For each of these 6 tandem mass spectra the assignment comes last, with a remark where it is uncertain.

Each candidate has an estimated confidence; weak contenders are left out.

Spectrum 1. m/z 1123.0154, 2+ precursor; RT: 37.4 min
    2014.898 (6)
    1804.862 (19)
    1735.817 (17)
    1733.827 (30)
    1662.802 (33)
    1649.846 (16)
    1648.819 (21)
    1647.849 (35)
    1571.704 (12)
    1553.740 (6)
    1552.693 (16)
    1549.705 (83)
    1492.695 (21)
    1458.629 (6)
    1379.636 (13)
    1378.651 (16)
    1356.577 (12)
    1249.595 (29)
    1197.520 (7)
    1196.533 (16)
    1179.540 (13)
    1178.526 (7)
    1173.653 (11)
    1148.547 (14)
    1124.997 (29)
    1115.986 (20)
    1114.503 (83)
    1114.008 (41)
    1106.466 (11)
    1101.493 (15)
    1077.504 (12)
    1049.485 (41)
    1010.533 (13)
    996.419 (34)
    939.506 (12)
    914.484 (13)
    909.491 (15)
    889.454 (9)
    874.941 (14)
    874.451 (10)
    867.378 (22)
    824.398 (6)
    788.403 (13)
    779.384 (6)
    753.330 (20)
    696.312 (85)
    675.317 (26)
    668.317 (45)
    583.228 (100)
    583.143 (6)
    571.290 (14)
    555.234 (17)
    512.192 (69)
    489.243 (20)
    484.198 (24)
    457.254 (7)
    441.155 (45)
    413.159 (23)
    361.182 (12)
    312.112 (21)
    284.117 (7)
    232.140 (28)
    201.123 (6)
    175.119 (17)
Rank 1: HC[+71.0371]EAAIGNETVC[+57.0215]TLWQEGR (long shot); or HC[+71.0371]EAALGNETVC[+57.0215]TLWQEGR (long shot)
What each peak is under the best match:
    2014.898 (6) (?)
    1804.862 (19) (y_16)
    1735.817 (17) (?)
    1733.827 (30) (y_15)
    1662.802 (33) (y_14)
    1649.846 (16) (?)
    1648.819 (21) (?)
    1647.849 (35) (?)
    1571.704 (12) (?)
    1553.740 (6) (?)
    1552.693 (16) (b_14-H2O)
    1549.705 (83) (y_13)
    1492.695 (21) (y_12)
    1458.629 (6) (?)
    1379.636 (13) (?)
    1378.651 (16) (y_11)
    1356.577 (12) (b_12)
    1249.595 (29) (y_10)
    1197.520 (7) (?)
    1196.533 (16) (b_11)
    1179.540 (13) (?)
    1178.526 (7) (b_11-H2O)
    1173.653 (11) (?)
    1148.547 (14) (y_9)
    1124.997 (29) (?)
    1115.986 (20) (?)
    1114.503 (83) (parent-NH3²⁺)
    1114.008 (41) (parent-H2O²⁺)
    1106.466 (11) (?)
    1101.493 (15) (?)
    1077.504 (12) (?)
    1049.485 (41) (y_8)
    1010.533 (13) (?)
    996.419 (34) (b_9)
    939.506 (12) (?)
    914.484 (13) (?)
    909.491 (15) (?)
    889.454 (9) (y_7)
    874.941 (14) (?)
    874.451 (10) (?)
    867.378 (22) (b_8)
    824.398 (6) (?)
    788.403 (13) (y_6)
    779.384 (6) (?)
    753.330 (20) (b_7)
    696.312 (85) (b_6)
    675.317 (26) (y_5)
    668.317 (45) (a_6)
    583.228 (100) (b_5)
    583.143 (6) (?)
    571.290 (14) (?)
    555.234 (17) (a_5)
    512.192 (69) (b_4)
    489.243 (20) (y_4)
    484.198 (24) (a_4)
    457.254 (7) (?)
    441.155 (45) (b_3)
    413.159 (23) (a_3)
    361.182 (12) (y_3)
    312.112 (21) (b_2)
    284.117 (7) (a_2)
    232.140 (28) (y_2)
    201.123 (6) (int TV)
    175.119 (17) (y_1)

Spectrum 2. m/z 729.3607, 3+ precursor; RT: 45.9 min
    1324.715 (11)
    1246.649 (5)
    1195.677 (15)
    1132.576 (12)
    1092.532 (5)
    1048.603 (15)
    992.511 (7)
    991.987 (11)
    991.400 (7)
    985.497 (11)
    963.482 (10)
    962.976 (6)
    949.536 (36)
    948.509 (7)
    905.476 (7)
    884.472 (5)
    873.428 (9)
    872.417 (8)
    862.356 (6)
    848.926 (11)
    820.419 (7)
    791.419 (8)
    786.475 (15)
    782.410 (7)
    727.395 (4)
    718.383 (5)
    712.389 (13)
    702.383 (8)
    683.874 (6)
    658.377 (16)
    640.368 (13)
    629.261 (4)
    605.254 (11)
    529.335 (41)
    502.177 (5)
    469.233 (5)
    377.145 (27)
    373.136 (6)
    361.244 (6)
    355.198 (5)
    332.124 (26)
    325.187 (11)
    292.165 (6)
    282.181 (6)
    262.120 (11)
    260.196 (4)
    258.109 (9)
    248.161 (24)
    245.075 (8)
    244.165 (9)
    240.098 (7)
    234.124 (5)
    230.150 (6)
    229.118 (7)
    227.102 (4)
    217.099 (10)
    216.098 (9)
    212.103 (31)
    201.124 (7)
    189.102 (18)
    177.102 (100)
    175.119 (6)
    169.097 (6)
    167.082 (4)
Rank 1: [+57.0215]-FGDLDEQEFVYKEPAITK (likely)
What each peak is:
    1324.715 (11) (y_11)
    1246.649 (5) (?)
    1195.677 (15) (y_10)
    1132.576 (12) (?)
    1092.532 (5) (?)
    1048.603 (15) (y_9)
    992.511 (7) (?)
    991.987 (11) (?)
    991.400 (7) (b_8)
    985.497 (11) (?)
    963.482 (10) (y_16²⁺ M+1)
    962.976 (6) (y_16²⁺)
    949.536 (36) (y_8)
    948.509 (7) (?)
    905.476 (7) (y_15²⁺)
    884.472 (5) (?)
    873.428 (9) (?)
    872.417 (8) (?)
    862.356 (6) (b_7)
    848.926 (11) (y_14²⁺)
    820.419 (7) (?)
    791.419 (8) (y_13²⁺)
    786.475 (15) (y_7)
    782.410 (7) (y_13-H2O²⁺)
    727.395 (4) (?)
    718.383 (5) (y_12-NH3²⁺)
    712.389 (13) (?)
    702.383 (8) (?)
    683.874 (6) (?)
    658.377 (16) (y_6)
    640.368 (13) (y_6-H2O)
    629.261 (4) (?)
    605.254 (11) (b_5)
    529.335 (41) (y_5)
    502.177 (5) (int DEQE)
    469.233 (5) (?)
    377.145 (27) (b_3)
    373.136 (6) (int DEQ)
    361.244 (6) (y_3)
    355.198 (5) (int KEP)
    332.124 (26) (?)
    325.187 (11) (?)
    292.165 (6) (int YK)
    282.181 (6) (int PAI)
    262.120 (11) (b_2)
    260.196 (4) (?)
    258.109 (9) (int EQ)
    248.161 (24) (y_2)
    245.075 (8) (int DE)
    244.165 (9) (?)
    240.098 (7) (int EQ-H2O)
    234.124 (5) (a_2)
    230.150 (6) (y_2-H2O)
    229.118 (7) (int DL)
    227.102 (4) (int EP)
    217.099 (10) (?)
    216.098 (9) (?)
    212.103 (31) (?)
    201.124 (7) (int DL-CO)
    189.102 (18) (?)
    177.102 (100) (a_1)
    175.119 (6) (?)
    169.097 (6) (int PA)
    167.082 (4) (?)

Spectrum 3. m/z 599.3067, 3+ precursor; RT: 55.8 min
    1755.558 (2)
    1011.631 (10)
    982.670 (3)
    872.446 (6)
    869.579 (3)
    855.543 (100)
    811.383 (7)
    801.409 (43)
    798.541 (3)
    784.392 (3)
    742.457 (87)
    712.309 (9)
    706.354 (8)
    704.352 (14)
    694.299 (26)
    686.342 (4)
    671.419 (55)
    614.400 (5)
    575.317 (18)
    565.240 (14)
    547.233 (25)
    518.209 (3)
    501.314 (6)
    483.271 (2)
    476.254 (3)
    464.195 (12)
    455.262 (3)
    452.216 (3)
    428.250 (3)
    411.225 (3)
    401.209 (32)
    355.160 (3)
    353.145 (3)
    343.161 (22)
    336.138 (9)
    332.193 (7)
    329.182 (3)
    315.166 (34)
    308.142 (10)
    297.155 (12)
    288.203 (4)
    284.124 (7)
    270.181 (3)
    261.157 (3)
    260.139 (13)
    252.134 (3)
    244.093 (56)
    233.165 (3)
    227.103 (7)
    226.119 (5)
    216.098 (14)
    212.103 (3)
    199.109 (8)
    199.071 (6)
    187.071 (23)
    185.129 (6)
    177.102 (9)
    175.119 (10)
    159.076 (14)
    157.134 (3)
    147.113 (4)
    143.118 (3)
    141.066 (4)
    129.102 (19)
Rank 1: [+57.0215]-FMQTFVLAPEGSVANK (likely)
What each peak is:
    1755.558 (2) (?)
    1011.631 (10) (?)
    982.670 (3) (?)
    872.446 (6) (y_9)
    869.579 (3) (?)
    855.543 (100) (?)
    811.383 (7) (b_6)
    801.409 (43) (y_8)
    798.541 (3) (?)
    784.392 (3) (y_8-NH3)
    742.457 (87) (?)
    712.309 (9) (b_5)
    706.354 (8) (?)
    704.352 (14) (y_7)
    694.299 (26) (b_5-H2O)
    686.342 (4) (y_7-H2O)
    671.419 (55) (?)
    614.400 (5) (?)
    575.317 (18) (y_6)
    565.240 (14) (b_4)
    547.233 (25) (b_4-H2O)
    518.209 (3) (?)
    501.314 (6) (?)
    483.271 (2) (?)
    476.254 (3) (?)
    464.195 (12) (b_3)
    455.262 (3) (?)
    452.216 (3) (?)
    428.250 (3) (?)
    411.225 (3) (int LAPE)
    401.209 (32) (y_8²⁺)
    355.160 (3) (int APEG)
    353.145 (3) (?)
    343.161 (22) (?)
    336.138 (9) (b_2)
    332.193 (7) (y_3)
    329.182 (3) (?)
    315.166 (34) (y_3-NH3)
    308.142 (10) (a_2)
    297.155 (12) (?)
    288.203 (4) (?)
    284.124 (7) (int PEG)
    270.181 (3) (?)
    261.157 (3) (y_2)
    260.139 (13) (?)
    252.134 (3) (?)
    244.093 (56) (?)
    233.165 (3) (?)
    227.103 (7) (?)
    226.119 (5) (?)
    216.098 (14) (?)
    212.103 (3) (?)
    199.109 (8) (?)
    199.071 (6) (?)
    187.071 (23) (?)
    185.129 (6) (?)
    177.102 (9) (a_1)
    175.119 (10) (?)
    159.076 (14) (?)
    157.134 (3) (?)
    147.113 (4) (y_1)
    143.118 (3) (?)
    141.066 (4) (?)
    129.102 (19) (y_1-H2O)

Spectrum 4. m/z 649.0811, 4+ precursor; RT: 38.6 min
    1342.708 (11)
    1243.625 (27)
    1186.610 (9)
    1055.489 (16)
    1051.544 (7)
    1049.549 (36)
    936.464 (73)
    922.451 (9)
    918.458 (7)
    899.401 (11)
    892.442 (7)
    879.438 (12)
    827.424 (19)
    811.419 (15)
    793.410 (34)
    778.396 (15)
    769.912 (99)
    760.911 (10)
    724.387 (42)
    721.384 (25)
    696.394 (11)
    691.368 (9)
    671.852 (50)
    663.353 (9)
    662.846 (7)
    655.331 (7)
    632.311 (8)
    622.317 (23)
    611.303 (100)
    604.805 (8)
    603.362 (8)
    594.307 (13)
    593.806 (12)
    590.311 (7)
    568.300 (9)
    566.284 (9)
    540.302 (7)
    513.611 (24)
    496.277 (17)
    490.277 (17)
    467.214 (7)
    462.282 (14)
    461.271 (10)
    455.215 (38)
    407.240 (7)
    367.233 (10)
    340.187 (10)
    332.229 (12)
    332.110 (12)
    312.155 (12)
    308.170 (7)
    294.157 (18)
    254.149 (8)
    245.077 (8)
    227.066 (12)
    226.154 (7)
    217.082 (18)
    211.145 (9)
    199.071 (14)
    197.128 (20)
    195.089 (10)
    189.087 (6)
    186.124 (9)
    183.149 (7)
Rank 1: [+57.0215]-VPLEDLSEDPVVGHLGTSTEEGKK (likely)
What each peak is:
    1342.708 (11) (y_13)
    1243.625 (27) (y_12)
    1186.610 (9) (y_11)
    1055.489 (16) (b_9)
    1051.544 (7) (?)
    1049.549 (36) (y_10)
    936.464 (73) (y_9)
    922.451 (9) (b_8-H2O)
    918.458 (7) (y_9-H2O)
    899.401 (11) (?)
    892.442 (7) (?)
    879.438 (12) (y_8)
    827.424 (19) (y_16²⁺)
    811.419 (15) (b_7)
    793.410 (34) (b_7-H2O)
    778.396 (15) (y_7)
    769.912 (99) (y_15²⁺)
    760.911 (10) (y_15-H2O²⁺)
    724.387 (42) (b_6)
    721.384 (25) (y_14²⁺)
    696.394 (11) (a_6)
    691.368 (9) (y_6)
    671.852 (50) (y_13²⁺)
    663.353 (9) (y_13-H2O²⁺ M+1)
    662.846 (7) (y_13-H2O²⁺)
    655.331 (7) (int PLEDLS)
    632.311 (8) (?)
    622.317 (23) (y_12²⁺)
    611.303 (100) (b_5)
    604.805 (8) (?)
    603.362 (8) (int PVVGHL)
    594.307 (13) (y_11²⁺ M+1)
    593.806 (12) (y_11²⁺)
    590.311 (7) (y_5)
    568.300 (9) (int PLEDL)
    566.284 (9) (?)
    540.302 (7) (?)
    513.611 (24) (y_15³⁺)
    496.277 (17) (b_4)
    490.277 (17) (int PVVGH)
    467.214 (7) (?)
    462.282 (14) (?)
    461.271 (10) (y_4)
    455.215 (38) (int PLED)
    407.240 (7) (int VGHL)
    367.233 (10) (b_3)
    340.187 (10) (int PLE)
    332.229 (12) (y_3)
    332.110 (12) (int SED)
    312.155 (12) (int DPV)
    308.170 (7) (int GHL)
    294.157 (18) (int VGH)
    254.149 (8) (b_2)
    245.077 (8) (int ED)
    227.066 (12) (int ED-H2O)
    226.154 (7) (a_2)
    217.082 (18) (int SE)
    211.145 (9) (int PL)
    199.071 (14) (int SE-H2O)
    197.128 (20) (int PV)
    195.089 (10) (int GH)
    189.087 (6) (int TS)
    186.124 (9) (int GK)
    183.149 (7) (int PL-CO)

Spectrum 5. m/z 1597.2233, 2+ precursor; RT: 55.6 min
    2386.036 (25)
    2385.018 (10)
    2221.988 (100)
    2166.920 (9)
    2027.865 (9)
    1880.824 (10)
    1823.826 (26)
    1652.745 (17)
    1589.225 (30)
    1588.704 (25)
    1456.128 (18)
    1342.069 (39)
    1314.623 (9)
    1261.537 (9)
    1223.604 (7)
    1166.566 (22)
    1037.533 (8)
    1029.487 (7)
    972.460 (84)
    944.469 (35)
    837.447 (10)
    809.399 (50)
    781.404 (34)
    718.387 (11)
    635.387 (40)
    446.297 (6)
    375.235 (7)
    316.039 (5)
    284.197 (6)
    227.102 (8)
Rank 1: ALVLDC[+57.0215]HYPEDEVGQED[+57.0215]EAESDIFSIR (long shot); or ALVLDC[+57.0215]HYPEDEVGQE[+57.0215]DEAESDIFSIR (long shot)
What each peak is under the best match:
    2386.036 (25) (y_20 M+1)
    2385.018 (10) (y_20)
    2221.988 (100) (y_19)
    2166.920 (9) (?)
    2027.865 (9) (b_17)
    1880.824 (10) (y_16)
    1823.826 (26) (?)
    1652.745 (17) (y_14)
    1589.225 (30) (?)
    1588.704 (25) (parent-NH3²⁺)
    1456.128 (18) (?)
    1342.069 (39) (?)
    1314.623 (9) (?)
    1261.537 (9) (y_21²⁺)
    1223.604 (7) (?)
    1166.566 (22) (y_10)
    1037.533 (8) (y_9)
    1029.487 (7) (?)
    972.460 (84) (b_8)
    944.469 (35) (a_8)
    837.447 (10) (y_7)
    809.399 (50) (b_7)
    781.404 (34) (a_7)
    718.387 (11) (?)
    635.387 (40) (y_5)
    446.297 (6) (?)
    375.235 (7) (y_3)
    316.039 (5) (?)
    284.197 (6) (b_3)
    227.102 (8) (int PE)

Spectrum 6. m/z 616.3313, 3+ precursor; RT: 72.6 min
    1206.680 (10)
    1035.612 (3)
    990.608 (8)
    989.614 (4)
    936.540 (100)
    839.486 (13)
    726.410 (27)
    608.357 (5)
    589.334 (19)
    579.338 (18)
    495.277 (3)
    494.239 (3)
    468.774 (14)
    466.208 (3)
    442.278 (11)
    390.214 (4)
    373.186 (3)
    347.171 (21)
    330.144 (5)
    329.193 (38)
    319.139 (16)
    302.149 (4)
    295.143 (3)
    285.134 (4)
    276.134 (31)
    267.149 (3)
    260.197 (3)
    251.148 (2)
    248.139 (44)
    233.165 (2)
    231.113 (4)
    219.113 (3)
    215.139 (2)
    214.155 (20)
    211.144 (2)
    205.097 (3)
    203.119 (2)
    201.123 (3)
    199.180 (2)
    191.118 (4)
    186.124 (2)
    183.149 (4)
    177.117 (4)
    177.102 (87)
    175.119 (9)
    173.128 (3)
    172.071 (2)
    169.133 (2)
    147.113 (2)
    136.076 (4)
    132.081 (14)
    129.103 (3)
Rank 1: [+57.0215]-FAAFFGNVPIFHIPGR (very likely)
Molecular formula: C91H127N23O19
Monoisotopic mass: 1845.9679 Da
Share of listed intensity explained: 80%
Backbone bonds with an ion: 13 of 15
Protein's organism: Homo sapiens
What each peak is:
    1206.680 (10) (y_11)
    1035.612 (3) (y_9)
    990.608 (8) (?)
    989.614 (4) (?)
    936.540 (100) (y_8)
    839.486 (13) (y_7)
    726.410 (27) (y_6)
    608.357 (5) (int PIFHI)
    589.334 (19) (?)
    579.338 (18) (y_5)
    495.277 (3) (?)
    494.239 (3) (b_4)
    468.774 (14) (y_8²⁺)
    466.208 (3) (int FFGN)
    442.278 (11) (y_4)
    390.214 (4) (?)
    373.186 (3) (?)
    347.171 (21) (b_3)
    330.144 (5) (?)
    329.193 (38) (y_3)
    319.139 (16) (int FGN)
    302.149 (4) (?)
    295.143 (3) (int FF)
    285.134 (4) (int FH)
    276.134 (31) (b_2)
    267.149 (3) (int FF-CO)
    260.197 (3) (?)
    251.148 (2) (int HI)
    248.139 (44) (a_2)
    233.165 (2) (?)
    231.113 (4) (?)
    219.113 (3) (int AF)
    215.139 (2) (?)
    214.155 (20) (?)
    211.144 (2) (int PI)
    205.097 (3) (b_1)
    203.119 (2) (?)
    201.123 (3) (?)
    199.180 (2) (?)
    191.118 (4) (int AF-CO)
    186.124 (2) (?)
    183.149 (4) (int PI-CO)
    177.117 (4) (?)
    177.102 (87) (a_1)
    175.119 (9) (y_1)
    173.128 (3) (?)
    172.071 (2) (int GN)
    169.133 (2) (?)
    147.113 (2) (?)
    136.076 (4) (?)
    132.081 (14) (?)
    129.103 (3) (?)

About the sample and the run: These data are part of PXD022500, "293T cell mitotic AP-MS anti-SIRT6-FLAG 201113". The sample analysed here came from Homo sapiens. The sample: strain: HEK293T; material: cells; treatment: paclitaxel (mitotic arrest); time: mitosis; medium: DMEM with 10% fetal bovine serum; extract: anti-FLAG immunoprecipitation, in-gel digest. The sample was digested using trypsin. Spectra were recorded on Q Exactive HF using HCD fragmentation.